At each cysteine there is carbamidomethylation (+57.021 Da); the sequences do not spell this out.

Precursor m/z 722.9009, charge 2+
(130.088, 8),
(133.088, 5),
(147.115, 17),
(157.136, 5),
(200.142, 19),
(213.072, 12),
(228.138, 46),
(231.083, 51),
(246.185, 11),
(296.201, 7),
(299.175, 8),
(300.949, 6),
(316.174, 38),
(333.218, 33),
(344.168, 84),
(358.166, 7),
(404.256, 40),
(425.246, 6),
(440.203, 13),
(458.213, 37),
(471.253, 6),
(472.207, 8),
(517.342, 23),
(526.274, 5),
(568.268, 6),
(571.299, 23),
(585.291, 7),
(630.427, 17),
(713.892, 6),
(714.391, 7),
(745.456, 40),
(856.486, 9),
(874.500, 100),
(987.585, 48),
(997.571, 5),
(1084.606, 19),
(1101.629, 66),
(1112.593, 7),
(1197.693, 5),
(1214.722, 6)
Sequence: (fo)-MALNIEDIIASVK
How sure: high
Mods: formylation on the N-terminus
Formula: C63H109N15O21S
Precursor error: +15.9 ppm
Backbone bonds with an ion: 11 of 12
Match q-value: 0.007
From protein: Large ribosomal subunit protein bL12 (rplL, A0A1D2L462)
Protein positions: 1-13
Taxon: Brochothrix thermosphacta
Measured neutral mass: 1443.787 Da
Order not fixed by the main ion series: M1-A2
Fragment assignments: 147.115 y(1), 246.185 y(2), 333.218 y(3), 404.256 y(4), 517.342 y(5), 630.427 y(6), 745.456 y(7), 874.500 y(8), 987.585 y(9), 1101.629 y(10), 1214.722 y(11), 231.083 b(2), 344.168 b(3), 458.213 b(4), 571.299 b(5), 130.088 y(1)-NH3, 856.486 y(8)-H2O, 1084.606 y(10)-NH3, 1197.693 y(11)-NH3, 213.072 b(2)-H2O, 440.203 b(4)-H2O, 316.174 a(3), 713.892 precursor-H2O²⁺, 714.391 precursor-NH3²⁺, 200.142 internal LN-CO, 228.138 internal LN, 299.175 internal ALN, 358.166 internal IED, 471.253 internal IEDI, 472.207 internal NIED

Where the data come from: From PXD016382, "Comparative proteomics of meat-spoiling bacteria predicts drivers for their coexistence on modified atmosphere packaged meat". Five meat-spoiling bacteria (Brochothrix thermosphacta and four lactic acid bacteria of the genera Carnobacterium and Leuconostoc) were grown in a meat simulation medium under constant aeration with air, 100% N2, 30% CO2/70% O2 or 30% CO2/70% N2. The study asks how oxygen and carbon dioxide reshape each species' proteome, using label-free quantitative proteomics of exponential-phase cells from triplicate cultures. The protease here was trypsin. Measured on Q Exactive HF-X (HCD).